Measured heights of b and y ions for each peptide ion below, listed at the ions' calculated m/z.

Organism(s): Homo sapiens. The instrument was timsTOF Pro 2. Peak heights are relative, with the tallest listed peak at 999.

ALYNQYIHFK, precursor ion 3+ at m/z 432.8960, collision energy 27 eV
294.181 312 y2+
431.240 341 y3+
475.248 437 y7++
544.324 725 y4+
556.780 999 y8++
590.293 384 b5+
613.322 327 y9++
707.388 341 y5+
835.446 283 y6+
949.489 293 y7+
1112.552 269 y8+

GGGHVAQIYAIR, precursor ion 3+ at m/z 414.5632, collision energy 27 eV
288.203 254 y2+
309.131 254 b4+
359.240 999 y3+
360.693 294 b8++
408.199 200 b5+
479.236 364 b6+
522.303 752 y4+
607.295 655 b7+
635.388 297 y5+
720.379 230 b8+
763.446 307 y6+
834.483 250 y7+
883.442 174 b9+
933.552 257 y8+

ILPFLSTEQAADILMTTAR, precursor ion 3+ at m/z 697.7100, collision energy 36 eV
227.175 312 b2+
246.156 140 y2+
324.228 182 b3+
347.204 365 y3+
448.251 315 y4+
579.292 999 y5+
584.381 268 b5+
595.814 220 y11++
671.413 346 b6+
692.376 260 y6+
772.460 170 b7+
805.460 251 y7+
884.451 125 y16++
901.503 83 b8+
920.487 407 y8+
932.977 21 y17++
991.524 315 y9+
1029.562 85 b9+
1062.561 107 y10+
1100.599 151 b10+
1171.636 151 b11+
1190.620 163 y11+
1286.663 159 b12+

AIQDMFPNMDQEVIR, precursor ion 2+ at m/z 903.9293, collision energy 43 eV
313.187 380 b3+
428.214 531 b4+
516.314 507 y4+
559.254 965 b5+
644.373 443 y5+
706.323 283 b6+
759.400 361 y6+
803.376 336 b7+
890.440 136 y7+
917.419 244 b8+
1004.483 224 y8+
1101.536 999 y9+
1248.604 351 y10+
1420.587 297 b12+
1494.672 190 y12+

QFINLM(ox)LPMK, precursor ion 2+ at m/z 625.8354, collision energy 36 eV
276.134 190 b2+
375.206 445 y3+
389.218 119 b3+
488.290 445 y4+
635.326 532 y5+
748.410 494 y6+
763.381 331 b6+
862.453 999 y7+
876.465 342 b7+
973.518 407 b8+
975.537 765 y8+

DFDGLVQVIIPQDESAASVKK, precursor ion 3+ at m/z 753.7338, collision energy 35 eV
378.130 892 b3+
548.235 514 b5+
580.301 999 y11++
647.304 882 b6+
775.362 242 b7+
806.949 621 y15++
856.483 873 y16++
941.536 689 y18++
987.515 87 b9+
999.049 863 y19++
1100.599 621 b10+
1159.595 562 y11+
1272.679 543 y12+

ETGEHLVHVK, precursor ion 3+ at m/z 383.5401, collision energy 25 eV
366.729 899 y6++
383.240 782 y3+
431.251 999 y7++
459.761 882 y8++
482.309 658 y4+
510.285 824 y9++
554.221 708 b5+
595.393 541 y5+
732.452 766 y6+
861.494 508 y7+

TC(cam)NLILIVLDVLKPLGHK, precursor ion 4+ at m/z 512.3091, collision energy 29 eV
142.589 90 y2++
341.193 569 y3+
376.129 989 b3+
489.213 679 b4+
503.806 90 y9++
551.330 579 y5+
560.348 939 y10++
602.297 849 b5+
609.882 999 y11++
666.424 899 y12++
679.425 430 y6+
715.381 669 b6+
792.509 819 y7+
1006.604 490 y9+
1218.757 649 y11+

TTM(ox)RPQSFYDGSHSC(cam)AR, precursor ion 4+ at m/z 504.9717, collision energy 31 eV
315.642 999 y5++
366.179 762 b6++
387.669 856 y7++
493.219 656 y4+
630.278 356 y5+
717.310 549 y6+
756.320 187 y13++
774.331 724 y7+
889.358 587 y8+
1052.421 543 y9+

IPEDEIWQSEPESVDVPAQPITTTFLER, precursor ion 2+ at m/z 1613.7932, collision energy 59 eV
665.362 999 y5+
697.340 456 b6+
883.420 456 b7+
1077.594 652 y9+
1227.553 966 b10+
1373.742 478 y12+
1472.811 434 y13+
1639.749 98 b14+

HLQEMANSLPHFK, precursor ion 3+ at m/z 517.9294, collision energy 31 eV
294.181 600 y2+
364.708 445 y6++
379.209 233 b3+
421.730 282 y7++
431.240 360 y3+
456.206 385 b8++
508.251 568 b4+
528.293 999 y4+
561.274 480 b10++
639.292 942 b5+
641.377 215 y5+
651.319 219 y11++
710.329 399 b6+
728.409 586 y6+
824.372 222 b7+
842.452 452 y7+
911.404 247 b8+
913.489 205 y8+
1024.488 194 b9+

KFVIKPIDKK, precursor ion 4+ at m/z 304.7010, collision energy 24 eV
275.208 509 y2+
375.239 656 b3+
390.235 528 y3+
471.295 293 b8++
503.319 477 y4+
600.372 999 y5+
728.466 229 y6+